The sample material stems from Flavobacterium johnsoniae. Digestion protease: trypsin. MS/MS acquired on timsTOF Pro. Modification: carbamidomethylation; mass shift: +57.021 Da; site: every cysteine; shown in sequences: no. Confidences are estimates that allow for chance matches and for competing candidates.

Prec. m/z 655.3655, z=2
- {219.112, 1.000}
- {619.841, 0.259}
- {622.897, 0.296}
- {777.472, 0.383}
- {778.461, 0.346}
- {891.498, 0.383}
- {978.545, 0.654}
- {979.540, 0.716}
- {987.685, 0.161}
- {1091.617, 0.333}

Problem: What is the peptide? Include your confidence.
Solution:
* AFLSNKEVFVR - high

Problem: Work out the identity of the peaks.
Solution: 219.11 (b2), 979.54 (y8 isotope), 978.55 (y8), 777.47 (y6), 891.50 (y7), 1091.62 (y9), 619.84 (y10 2+)

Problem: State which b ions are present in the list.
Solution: b2.